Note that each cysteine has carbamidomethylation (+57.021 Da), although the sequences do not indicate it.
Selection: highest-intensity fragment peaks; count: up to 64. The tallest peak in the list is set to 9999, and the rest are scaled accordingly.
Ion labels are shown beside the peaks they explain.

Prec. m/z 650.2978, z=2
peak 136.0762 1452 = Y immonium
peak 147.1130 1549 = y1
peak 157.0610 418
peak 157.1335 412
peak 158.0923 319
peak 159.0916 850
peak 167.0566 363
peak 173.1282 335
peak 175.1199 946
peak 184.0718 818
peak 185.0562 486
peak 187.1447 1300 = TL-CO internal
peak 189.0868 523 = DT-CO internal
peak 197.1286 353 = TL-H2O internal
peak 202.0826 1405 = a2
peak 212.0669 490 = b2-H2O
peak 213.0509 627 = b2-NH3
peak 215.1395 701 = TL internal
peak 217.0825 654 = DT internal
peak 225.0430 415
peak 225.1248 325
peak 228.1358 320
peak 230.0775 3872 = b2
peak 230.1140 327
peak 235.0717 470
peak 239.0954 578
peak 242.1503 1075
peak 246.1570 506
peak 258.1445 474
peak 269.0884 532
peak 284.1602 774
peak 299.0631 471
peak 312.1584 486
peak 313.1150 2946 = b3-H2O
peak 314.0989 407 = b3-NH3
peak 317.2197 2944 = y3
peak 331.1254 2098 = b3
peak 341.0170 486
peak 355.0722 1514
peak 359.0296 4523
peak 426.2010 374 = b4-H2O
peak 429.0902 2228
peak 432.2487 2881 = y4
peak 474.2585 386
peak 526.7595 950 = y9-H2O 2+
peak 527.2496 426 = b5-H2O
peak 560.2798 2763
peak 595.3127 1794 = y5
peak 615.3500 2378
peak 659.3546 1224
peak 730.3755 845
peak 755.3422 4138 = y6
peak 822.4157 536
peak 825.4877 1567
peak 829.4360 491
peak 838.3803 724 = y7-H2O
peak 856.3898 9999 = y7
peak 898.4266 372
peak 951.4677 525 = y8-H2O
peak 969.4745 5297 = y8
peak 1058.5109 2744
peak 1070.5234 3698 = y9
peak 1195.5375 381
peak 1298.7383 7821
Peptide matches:
1) NDTLTCYN[Deamidated]GIK (confident)
Modifications: deamidation on N8
Molecular formula: C54H86N14O21S
Matched intensity: 55%
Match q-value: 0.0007
Source protein: 7-cyano-7-deazaguanine synthase (queC, A0A7H8UK05)
Position in protein: 183-193
Species: Enterobacter cloacae
Neutral mass: 1298.581 Da
Residues the ladder does not order: N1-D2, G9-I10

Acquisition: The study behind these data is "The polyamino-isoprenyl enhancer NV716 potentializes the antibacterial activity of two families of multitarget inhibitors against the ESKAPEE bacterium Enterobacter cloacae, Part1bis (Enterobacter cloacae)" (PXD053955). organism=Enterobacter cloacae. Recorded for this sample: strain: ATCC 23355; material: cell lysate; extract: streptavidin enrichment of click-labelled proteins. Protease: trypsin. Note that the instrument was Q Exactive Plus. Fragments with a clear isotope pattern were recalculated as singly charged ions.